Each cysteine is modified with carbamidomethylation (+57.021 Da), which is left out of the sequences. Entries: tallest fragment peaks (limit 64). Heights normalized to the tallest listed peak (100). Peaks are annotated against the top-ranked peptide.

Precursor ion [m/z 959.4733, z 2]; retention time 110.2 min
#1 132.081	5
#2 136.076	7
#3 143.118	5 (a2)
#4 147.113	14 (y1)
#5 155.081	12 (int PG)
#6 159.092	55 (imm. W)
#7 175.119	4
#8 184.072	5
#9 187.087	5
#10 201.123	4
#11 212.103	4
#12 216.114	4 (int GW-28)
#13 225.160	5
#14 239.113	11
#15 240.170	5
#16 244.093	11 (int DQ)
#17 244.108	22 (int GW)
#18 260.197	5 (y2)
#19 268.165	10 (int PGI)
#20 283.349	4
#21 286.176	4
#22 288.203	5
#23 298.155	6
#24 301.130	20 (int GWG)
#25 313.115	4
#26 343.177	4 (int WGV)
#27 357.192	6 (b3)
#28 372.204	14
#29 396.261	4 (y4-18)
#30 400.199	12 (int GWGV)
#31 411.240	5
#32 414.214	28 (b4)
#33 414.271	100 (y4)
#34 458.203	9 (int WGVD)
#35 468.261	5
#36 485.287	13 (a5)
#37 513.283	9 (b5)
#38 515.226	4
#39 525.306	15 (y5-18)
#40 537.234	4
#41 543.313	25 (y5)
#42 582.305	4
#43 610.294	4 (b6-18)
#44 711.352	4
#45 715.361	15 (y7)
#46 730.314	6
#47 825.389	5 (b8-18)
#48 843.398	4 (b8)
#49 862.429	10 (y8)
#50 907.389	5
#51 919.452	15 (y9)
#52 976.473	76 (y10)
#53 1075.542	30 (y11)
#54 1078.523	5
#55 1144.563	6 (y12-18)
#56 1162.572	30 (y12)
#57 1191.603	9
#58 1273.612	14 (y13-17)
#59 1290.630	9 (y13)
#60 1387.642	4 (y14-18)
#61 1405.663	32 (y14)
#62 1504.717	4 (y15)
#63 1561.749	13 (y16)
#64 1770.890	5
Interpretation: IGWGVDQSVGGFGDEPGIK
Reliability: high
Could also be: n/a
Formula: C86H128N22O28
Error: +2.7 ppm
Source protein: Immediate early response 3-interacting protein 1 (LOC127375678, A0A8C4E8G6)
Location: 31-49
Protein's organism: Dicentrarchus labrax
Neutral mass: 1916.932 Da

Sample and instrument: Organism: Dicentrarchus labrax. Conditions of this sample: material: liver; time: 85 days of feeding. Enzyme used for proteolysis: trypsin. Spectrometer: Q Exactive.